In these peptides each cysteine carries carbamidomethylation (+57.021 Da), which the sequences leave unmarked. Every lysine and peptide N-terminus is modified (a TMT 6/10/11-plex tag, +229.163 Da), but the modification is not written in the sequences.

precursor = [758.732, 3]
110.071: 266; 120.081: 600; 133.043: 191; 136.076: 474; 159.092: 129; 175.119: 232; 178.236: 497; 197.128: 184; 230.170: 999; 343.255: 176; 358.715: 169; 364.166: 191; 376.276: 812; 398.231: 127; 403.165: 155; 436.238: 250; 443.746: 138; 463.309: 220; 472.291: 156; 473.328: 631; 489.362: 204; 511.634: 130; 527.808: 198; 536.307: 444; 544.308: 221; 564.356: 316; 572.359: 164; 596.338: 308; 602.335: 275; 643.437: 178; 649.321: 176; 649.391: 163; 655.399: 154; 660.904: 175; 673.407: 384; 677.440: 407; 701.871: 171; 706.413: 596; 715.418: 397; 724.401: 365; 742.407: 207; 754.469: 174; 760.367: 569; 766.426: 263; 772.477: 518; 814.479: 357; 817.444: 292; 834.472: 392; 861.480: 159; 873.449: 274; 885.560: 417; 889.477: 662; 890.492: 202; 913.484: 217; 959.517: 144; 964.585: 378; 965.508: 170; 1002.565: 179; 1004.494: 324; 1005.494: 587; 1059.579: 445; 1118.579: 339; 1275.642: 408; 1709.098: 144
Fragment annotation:
376.276	y1
536.307	y2
649.391	y3
706.413	y4
834.472	y5
965.508	y6
544.308	b3
742.407	b5
889.477	b6
1002.565	b7
1059.579	b8
817.444	y5-NH3
724.401	b5-H2O
861.480	a6
120.081	immonium F
133.043	immonium C(cam)
136.076	immonium Y
159.092	immonium W
230.170	whole tag
Peptide call: GWAPTFIGYSMQGLCK
Confidence: secure, 99%
Modifications: only the fixed ones
Intensity explained: 38%
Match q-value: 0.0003
Protein: Solute carrier family 25 member 3 (SLC25A3, A0ABI7Z7D7)
Neutral mass: 2273.174 Da
Order not shown by the fragments: G1-A3, P4-T5, Y9-S10

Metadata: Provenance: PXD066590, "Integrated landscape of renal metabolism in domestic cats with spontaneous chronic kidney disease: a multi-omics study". Taxonomy: Felis catus. Experimental condition: material: kidney medulla. enzyme=trypsin. The measurements were made on Orbitrap Fusion Lumos.